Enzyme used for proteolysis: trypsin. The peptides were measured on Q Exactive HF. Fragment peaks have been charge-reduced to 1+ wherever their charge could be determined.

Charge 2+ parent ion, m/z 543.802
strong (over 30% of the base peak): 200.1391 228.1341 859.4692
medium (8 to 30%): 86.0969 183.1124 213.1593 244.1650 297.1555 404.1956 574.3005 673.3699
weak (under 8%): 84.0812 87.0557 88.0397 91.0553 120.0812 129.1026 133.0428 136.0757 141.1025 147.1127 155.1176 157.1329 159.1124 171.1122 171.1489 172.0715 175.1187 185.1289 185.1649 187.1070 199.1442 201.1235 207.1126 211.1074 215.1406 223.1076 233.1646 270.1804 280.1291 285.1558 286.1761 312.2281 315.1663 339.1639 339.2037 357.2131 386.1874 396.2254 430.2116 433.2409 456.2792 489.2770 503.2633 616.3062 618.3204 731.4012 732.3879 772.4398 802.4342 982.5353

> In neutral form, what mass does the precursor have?
From (m/z − 1.00728) × 2 we get 1085.589 Da.

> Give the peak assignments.
y1 +K 147.1127
y2 +P 244.1650
y3 +C(cam) 404.1956
y4 +V 503.2633
y5 +A 574.3005
y6 +V 673.3699
y7 +V 772.4398
y8 +S 859.4692
b2 +NI 228.1341
b3 +S 315.1663
y1-H2O 129.1026
y3-H2O 386.1874
b2-NH3 211.1074
b3-H2O 297.1555
b4-H2O 396.2254
a1 87.0557
a2 200.1391
SV-CO internal 159.1124
VA internal 171.1122
VV-CO internal 171.1489
IS-H2O internal 183.1124
SV internal 187.1070
VV internal 199.1442
IS internal 201.1235
VVA internal 270.1804
SVV internal 286.1761
SVVA internal 357.2131
VAVC(cam) internal 430.2116
immonium K-NH3 84.0812
immonium L/I 86.0969
immonium C(cam) 133.0428

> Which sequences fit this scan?
NISVVAVC(cam)PK
Chance of being right: 0.99

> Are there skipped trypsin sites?
No missed cleavages.

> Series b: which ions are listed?
b2 and b3.

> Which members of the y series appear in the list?
y1, y2, y3, y4, y5, y6, y7 and y8.